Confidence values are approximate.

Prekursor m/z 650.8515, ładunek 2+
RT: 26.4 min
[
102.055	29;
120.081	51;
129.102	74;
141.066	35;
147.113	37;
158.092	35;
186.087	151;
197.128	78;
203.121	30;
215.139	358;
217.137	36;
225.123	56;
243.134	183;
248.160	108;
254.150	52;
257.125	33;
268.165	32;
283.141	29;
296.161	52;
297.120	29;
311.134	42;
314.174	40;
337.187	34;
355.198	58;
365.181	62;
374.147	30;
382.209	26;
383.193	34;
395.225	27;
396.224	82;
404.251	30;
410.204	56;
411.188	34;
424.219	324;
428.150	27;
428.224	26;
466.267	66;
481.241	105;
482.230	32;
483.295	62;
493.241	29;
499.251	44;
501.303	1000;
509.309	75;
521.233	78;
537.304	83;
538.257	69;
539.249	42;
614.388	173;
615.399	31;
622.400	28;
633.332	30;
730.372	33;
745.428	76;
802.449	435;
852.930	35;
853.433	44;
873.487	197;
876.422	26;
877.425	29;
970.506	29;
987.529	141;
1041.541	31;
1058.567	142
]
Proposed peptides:
1. ELANAGMIPGVTK - near certain
Calculated mass: 1299.6857 Da
Error: +2.1 ppm
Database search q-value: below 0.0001
From protein: Small ribosomal subunit protein uS14 (rpsN, B2UP25)
Protein positions: 74-86
Protein's organism: Akkermansia muciniphila
Observed mass: 1299.688 Da
Order taken from the database: E1-L2, G10-V11
Fragment matches: y1 +K = 147.113, y2 +T = 248.160, y4 +GV = 404.251, y5 +P = 501.303, y6 +I = 614.388, y7 +M = 745.428, y8 +G = 802.449, y9 +A = 873.487, y10 +N = 987.529, y11 +A = 1058.567, b2 +EL = 243.134, b3 +A = 314.174, b5 +NA = 499.251, y1-H2O = 129.102, y5-H2O = 483.295, y10-NH3 = 970.506, y11-NH3 = 1041.541, b2-H2O = 225.123, b3-H2O = 296.161, b4-H2O = 410.204, b4-NH3 = 411.188, b5-H2O = 481.241, b5-NH3 = 482.230, b6-H2O = 538.257, b6-NH3 = 539.249, a1 = 102.055, a2 = 215.139, int. AN-CO = 158.092, int. AN = 186.087, int. PGV = 254.150, int. ANA = 257.125, int. IPG = 268.165, int. PGVT = 355.198, int. NAGM = 374.147

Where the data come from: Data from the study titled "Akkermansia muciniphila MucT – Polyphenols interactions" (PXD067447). Derived from Akkermansia muciniphila ATCC BAA-835. Digestion enzyme: trypsin. Instrument used: Orbitrap Exploris 480. Fragmentation used: HCD.